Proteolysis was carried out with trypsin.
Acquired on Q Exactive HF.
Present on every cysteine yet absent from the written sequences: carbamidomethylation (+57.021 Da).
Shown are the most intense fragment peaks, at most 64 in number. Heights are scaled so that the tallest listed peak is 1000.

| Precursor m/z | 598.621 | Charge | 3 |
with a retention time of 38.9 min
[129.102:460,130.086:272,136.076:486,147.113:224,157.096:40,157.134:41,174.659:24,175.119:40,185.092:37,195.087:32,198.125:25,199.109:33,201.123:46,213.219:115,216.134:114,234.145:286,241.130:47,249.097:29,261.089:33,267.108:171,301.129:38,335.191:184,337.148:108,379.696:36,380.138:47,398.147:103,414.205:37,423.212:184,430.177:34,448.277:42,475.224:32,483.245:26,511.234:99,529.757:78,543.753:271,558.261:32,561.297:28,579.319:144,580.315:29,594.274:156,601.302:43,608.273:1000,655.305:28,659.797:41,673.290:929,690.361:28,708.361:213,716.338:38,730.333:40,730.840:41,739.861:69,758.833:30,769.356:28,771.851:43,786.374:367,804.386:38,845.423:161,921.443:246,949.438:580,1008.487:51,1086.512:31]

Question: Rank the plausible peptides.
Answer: TREGNDLYHEMITSK
Assignment confidence: very strong, 99%
Other candidates: none

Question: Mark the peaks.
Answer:
129.102,y1-H2O
130.086,y1-NH3
136.076,imm Y
147.113,y1
216.134,y2-H2O
234.145,y2
241.130,b2-NH3
249.097,int. HE-H2O
261.089,int. EM
267.108,int. HE
301.129,int. YH
335.191,y3
337.148,b6++
380.138,int. HEM-H2O
398.147,int. HEM
414.205,y7-H2O++
423.212,y7++
448.277,y4
475.224,b8++
511.234,int. HEMI
543.753,b9++
558.261,b5
579.319,y5
608.273,b10++
673.290,b6
708.361,y6
730.333,b12++
730.840,b12++ isotope
769.356,b7-NH3
771.851,b13-H2O++
786.374,b7
845.423,y7
921.443,a8
949.438,b8
1008.487,y8
1086.512,b9

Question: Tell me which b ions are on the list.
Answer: b5, b6, b7, b8, b9, b10 and b12.